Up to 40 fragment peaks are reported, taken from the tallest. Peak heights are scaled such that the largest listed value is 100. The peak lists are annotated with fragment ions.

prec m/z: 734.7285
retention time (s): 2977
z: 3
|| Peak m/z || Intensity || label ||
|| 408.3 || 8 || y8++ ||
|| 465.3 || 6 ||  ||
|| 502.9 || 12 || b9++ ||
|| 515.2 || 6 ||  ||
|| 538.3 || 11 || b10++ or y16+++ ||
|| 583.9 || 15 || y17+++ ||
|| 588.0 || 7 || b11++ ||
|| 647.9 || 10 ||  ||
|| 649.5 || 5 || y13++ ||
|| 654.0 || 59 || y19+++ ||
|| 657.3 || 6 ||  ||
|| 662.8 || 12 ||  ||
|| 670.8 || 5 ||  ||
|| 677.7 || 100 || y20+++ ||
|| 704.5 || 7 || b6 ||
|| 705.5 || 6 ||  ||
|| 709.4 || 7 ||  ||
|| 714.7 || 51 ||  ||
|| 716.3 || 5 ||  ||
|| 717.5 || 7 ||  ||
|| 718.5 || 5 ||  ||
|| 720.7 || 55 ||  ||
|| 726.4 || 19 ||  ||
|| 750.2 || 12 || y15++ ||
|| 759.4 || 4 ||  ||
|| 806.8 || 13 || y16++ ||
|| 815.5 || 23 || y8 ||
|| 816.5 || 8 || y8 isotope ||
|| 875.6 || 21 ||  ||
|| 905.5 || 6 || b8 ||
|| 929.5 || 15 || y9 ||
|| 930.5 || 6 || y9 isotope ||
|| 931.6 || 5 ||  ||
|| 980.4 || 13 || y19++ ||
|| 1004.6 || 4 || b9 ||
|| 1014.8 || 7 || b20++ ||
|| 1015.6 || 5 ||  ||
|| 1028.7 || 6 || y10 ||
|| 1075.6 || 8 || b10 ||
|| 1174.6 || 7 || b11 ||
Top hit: [Carbamyl]-EAPIHISNVAVVNPATGKADR [85%]
Precursor error: +3.8 ppm; Explained intensity: 60%; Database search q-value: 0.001; Source protein: Large ribosomal subunit protein uL24 (rplX, A0A1E7YQM7); Position in protein: 61-81; Order not fixed by the main ion series: P3-I4, S7-N8, P14-D20

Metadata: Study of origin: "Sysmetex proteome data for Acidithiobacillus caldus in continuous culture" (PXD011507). The sample originates from Acidithiobacillus caldus. Acetone-precipitated proteins dissolved in urea/thiourea, reduced with DTT, alkylated with iodoacetamide, digested with LysC then trypsin, desalted on STAGE tips; nano-LC with a 180 min gradient, Orbitrap MS/MS, positive mode, data-dependent acquisition. Conditions of this sample: strain: DSM 8584; genome: GCF_000175575.2; setting: axenic continuous culture, 38 °C; medium: Mackintosh basal salt medium with 5 mM potassium tetrathionate, pH 2.0. Cleavage enzyme: trypsin. Mass spectrometer LTQ Orbitrap Elite, fragmentation CID. Fragment m/z values are accurate only to about 0.5.